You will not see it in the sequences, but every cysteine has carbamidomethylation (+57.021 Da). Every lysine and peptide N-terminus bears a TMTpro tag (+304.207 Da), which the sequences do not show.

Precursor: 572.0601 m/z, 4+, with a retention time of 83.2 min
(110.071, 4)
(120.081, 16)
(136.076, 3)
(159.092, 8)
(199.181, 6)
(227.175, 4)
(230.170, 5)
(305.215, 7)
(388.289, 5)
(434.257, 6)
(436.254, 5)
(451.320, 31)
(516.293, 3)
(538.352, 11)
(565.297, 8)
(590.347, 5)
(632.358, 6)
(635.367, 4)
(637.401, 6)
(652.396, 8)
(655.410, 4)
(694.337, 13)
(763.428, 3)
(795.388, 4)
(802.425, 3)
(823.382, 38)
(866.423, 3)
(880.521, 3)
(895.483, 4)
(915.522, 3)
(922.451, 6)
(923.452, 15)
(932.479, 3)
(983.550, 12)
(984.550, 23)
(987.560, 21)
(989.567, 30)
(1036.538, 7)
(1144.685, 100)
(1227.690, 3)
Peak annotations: 451.320: y1; 538.352: y2; 652.396: y3; 895.483: y5; 436.254: b1; 565.297: b2; 694.337: b3; 823.382: b4; 922.451: b5; 635.367: y3-NH3; 763.428: y4-NH3; 795.388: a4; 305.215: cleaved tag
Candidates:
1. MEEEVLLLEDQNSK, 99%
Molecular formula: C86[13C]14H167N19[15N]4O34S | Mass error: -0.2 ppm | Bond coverage: 9 of 13 | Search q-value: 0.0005 | Protein's organism: Rattus norvegicus | Order not shown by the fragments: L6-E9, D10-Q11

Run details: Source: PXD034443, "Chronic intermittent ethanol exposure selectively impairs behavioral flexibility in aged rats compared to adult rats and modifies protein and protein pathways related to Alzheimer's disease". organism=Rattus norvegicus. Sample details: material: hippocampus; time: young adult (8 weeks old at start); tmt mix: ethanol gavage and water gavage rats; fraction: 13. Protease used: trypsin. Run on Q Exactive HF.